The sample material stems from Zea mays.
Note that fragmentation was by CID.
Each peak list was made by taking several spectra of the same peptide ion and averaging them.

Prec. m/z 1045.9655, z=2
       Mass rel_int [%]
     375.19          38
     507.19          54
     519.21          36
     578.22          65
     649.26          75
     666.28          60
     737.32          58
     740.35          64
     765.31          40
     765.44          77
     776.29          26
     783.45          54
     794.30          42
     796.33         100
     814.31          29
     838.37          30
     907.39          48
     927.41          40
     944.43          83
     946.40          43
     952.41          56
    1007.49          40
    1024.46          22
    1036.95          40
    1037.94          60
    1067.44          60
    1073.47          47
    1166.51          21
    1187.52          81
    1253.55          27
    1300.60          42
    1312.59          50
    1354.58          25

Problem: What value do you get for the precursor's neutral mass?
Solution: Result 2089.916 Da; calc: (m/z − 1.00728) × 2.

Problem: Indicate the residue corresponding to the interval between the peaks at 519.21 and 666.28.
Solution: Gap: 147.07 | Match: phenylalanine (F) | Residue mass: 147.07

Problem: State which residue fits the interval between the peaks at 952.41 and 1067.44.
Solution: A residue mass of 115.03, that of aspartate (D), matches the observed gap of 115.03.

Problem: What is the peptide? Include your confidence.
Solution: AQFGDFATSVDGVFAAGDC[Carbamidomethyl]R
Estimated confidence: 99%
Could also be: none close

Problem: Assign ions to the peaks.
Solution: 375.19 is int GVFA | 507.19 is y4 | 519.21 is b5 | 578.22 is y5 | 649.26 is y6 | 666.28 is b6 | 737.32 is b7 | 796.33 is y7 | 838.37 is b8 | 907.39 is b9-18 | 946.40 is y18(2+) | 952.41 is y9 | 1024.46 is b10 | 1036.95 is prec-18(2+) | 1067.44 is y10 | 1166.51 is y11 | 1253.55 is y12 | 1354.58 is y13

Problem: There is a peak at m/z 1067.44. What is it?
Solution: m/z 1067.44: y10, the last 10 residues (DGVFAAGDCR), charge 1+.